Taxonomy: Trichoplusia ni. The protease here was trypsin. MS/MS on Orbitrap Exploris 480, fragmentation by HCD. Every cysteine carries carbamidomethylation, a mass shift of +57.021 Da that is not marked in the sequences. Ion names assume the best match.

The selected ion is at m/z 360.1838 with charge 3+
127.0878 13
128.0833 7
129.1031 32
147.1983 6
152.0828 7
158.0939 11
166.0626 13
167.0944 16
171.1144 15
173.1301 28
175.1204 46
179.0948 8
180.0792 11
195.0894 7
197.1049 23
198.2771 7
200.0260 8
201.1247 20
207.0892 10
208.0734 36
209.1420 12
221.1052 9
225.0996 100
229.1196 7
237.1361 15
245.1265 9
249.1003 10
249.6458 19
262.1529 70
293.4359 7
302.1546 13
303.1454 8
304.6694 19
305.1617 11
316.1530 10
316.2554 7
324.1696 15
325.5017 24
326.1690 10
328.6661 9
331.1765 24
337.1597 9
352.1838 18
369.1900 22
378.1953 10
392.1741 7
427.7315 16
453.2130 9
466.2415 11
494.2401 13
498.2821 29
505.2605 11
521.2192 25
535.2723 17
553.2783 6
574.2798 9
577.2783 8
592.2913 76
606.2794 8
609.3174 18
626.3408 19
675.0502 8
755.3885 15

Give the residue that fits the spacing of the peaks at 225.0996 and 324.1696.
Gap of 99.0700 observed, consistent with residue mass 99.0684 for valine (V).

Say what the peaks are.
225.10 -> b2, 262.15 -> y2, 175.12 -> y1, 498.28 -> y4, 331.18 -> y8+++, 197.10 -> a2, 369.19 -> y6-H2O++, 201.12 -> int. VE-CO, 626.34 -> y5, 249.65 -> y4++, 304.67 -> y5-H2O++, 609.32 -> y5-NH3, 427.73 -> y7++, 755.39 -> y6, 237.14 -> int. HV, 324.17 -> b3, 494.24 -> int. HVEQ, 209.14 -> int. HV-CO, 158.09 -> y1-NH3, 305.16 -> y5-NH3++, 207.09 -> b2-H2O, 378.20 -> y6++, 245.13 -> y2-NH3, 453.21 -> b4, 229.12 -> int. VE

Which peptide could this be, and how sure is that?
SHVEQHVSR
Certainty: 0.99